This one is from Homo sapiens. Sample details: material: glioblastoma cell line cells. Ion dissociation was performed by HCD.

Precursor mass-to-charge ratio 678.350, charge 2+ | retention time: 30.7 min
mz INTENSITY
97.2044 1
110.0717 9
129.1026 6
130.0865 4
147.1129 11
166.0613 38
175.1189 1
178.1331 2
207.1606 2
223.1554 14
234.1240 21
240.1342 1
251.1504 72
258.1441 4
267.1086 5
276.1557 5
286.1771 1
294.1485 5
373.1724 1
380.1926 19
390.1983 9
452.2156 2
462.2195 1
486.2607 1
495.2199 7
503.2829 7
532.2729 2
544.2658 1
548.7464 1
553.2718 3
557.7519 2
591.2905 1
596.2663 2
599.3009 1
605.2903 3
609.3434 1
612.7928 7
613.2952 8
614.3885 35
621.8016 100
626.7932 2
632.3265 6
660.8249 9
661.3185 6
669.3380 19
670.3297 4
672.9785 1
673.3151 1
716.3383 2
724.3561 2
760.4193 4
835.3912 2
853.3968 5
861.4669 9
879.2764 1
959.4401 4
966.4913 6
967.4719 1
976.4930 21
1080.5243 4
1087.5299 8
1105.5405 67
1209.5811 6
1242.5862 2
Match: IHEDTKEINEK
Match probability: 99%
Chemical formula: C57H94N16O22
Calculated mass: 1354.6729 Da
Explained intensity: 75%
Bond coverage: 10 of 10
Protein: Structural maintenance of chromosomes protein 4 (SMC4, Q9NTJ3)
Protein positions: 344-354
Precursor neutral mass: 1354.685 Da
Order taken from the database: none
Assignments: 110.0717 is imm. H | 129.1026 is y1-H2O | 130.0865 is y1-NH3 | 147.1129 is y1 | 223.1554 is a2 | 251.1504 is b2 | 258.1441 is y2-H2O | 267.1086 is internal HE | 276.1557 is y2 | 373.1724 is y3-NH3 | 380.1926 is b3 | 390.1983 is y3 | 486.2607 is y4-NH3 | 495.2199 is b4 | 503.2829 is y4 | 544.2658 is y9-H2O 2+ | 553.2718 is y9 2+ | 596.2663 is b5 | 605.2903 is b10 2+ | 612.7928 is y10-H2O 2+ | 613.2952 is y10-H2O 2+ M+1 | 621.8016 is y10 2+ | 632.3265 is y5 | 669.3380 is prec-H2O 2+ | 724.3561 is b6 | 760.4193 is y6 | 835.3912 is b7-H2O | 853.3968 is b7 | 861.4669 is y7 | 966.4913 is b8 | 976.4930 is y8 | 1080.5243 is b9 | 1087.5299 is y9-H2O | 1105.5405 is y9 | 1209.5811 is b10 | 1242.5862 is y10